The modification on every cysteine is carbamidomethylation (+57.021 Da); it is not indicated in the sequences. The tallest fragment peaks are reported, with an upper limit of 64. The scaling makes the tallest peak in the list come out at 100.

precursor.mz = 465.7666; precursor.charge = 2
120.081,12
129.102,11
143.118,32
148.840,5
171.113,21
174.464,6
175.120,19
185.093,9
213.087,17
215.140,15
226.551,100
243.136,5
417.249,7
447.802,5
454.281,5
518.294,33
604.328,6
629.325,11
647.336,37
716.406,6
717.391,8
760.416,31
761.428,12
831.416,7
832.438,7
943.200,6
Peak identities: 175.120 (y(1)+); 417.249 (y(3)+); 518.294 (y(4)+); 647.336 (y(5)+); 760.416 (y(6)+); 171.113 (b(2)+); 629.325 (y(5)-H2O+); 143.118 (a(2)+); 215.140 (int. TI); 243.136 (int. LE)
Best candidate: GLLETIER
Match confidence: 99%
Next best: n/a
Modifications: none; Calculated mass: 929.5182 Da; Precursor error: +0.5 ppm; Explained intensity: 48%; Cleavages seen: 5 of 7; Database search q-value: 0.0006; Protein: Orotidine 5'-phosphate decarboxylase (FOMPIDRAFT_1115206, S8FR75); Location: 23-30; Observed mass: 929.519 Da; Stretches of unproven order: G1-L2, I6-E7

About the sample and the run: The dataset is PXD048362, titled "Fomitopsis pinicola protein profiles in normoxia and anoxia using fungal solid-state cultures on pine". This sample is of Fomitopsis pinicola origin. Proteins were cut into peptides with trypsin. Mass spectrometer: Orbitrap Exploris 480.